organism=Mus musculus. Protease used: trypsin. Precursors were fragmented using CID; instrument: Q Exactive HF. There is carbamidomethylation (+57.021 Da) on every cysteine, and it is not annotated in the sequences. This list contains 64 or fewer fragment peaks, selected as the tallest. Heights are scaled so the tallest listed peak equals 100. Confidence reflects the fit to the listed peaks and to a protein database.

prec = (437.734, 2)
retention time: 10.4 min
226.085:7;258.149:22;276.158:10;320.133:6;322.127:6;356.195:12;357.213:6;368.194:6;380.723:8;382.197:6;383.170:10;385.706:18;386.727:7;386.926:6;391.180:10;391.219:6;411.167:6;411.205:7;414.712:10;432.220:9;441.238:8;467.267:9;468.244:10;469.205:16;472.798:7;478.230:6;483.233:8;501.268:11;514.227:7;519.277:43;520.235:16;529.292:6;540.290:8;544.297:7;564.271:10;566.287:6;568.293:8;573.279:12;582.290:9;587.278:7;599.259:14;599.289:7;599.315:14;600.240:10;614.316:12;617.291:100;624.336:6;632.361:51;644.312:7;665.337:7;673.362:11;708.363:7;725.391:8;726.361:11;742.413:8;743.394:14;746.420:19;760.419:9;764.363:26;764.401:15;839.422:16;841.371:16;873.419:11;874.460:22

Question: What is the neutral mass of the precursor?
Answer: 873.453 Da, where the mass equals 2 times (m/z − 1.00728).

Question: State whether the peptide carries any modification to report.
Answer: No, there is none to report.

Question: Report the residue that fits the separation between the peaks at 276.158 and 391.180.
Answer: The gap comes to 115.022. The residue that fits is aspartate (D), residue mass 115.027.

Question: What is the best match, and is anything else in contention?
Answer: NQIKDEK (98%)

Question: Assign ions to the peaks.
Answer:
- 276.158: y2
- 391.180: y3
- 519.277: y4
- 632.361: y5
- 760.419: y6
- 356.195: b3
- 599.315: b5
- 501.268: y4-H2O
- 742.413: y6-H2O
- 743.394: y6-NH3
- 226.085: b2-NH3
- 582.290: b5-NH3
- 874.460: p
- 357.213: internal IKD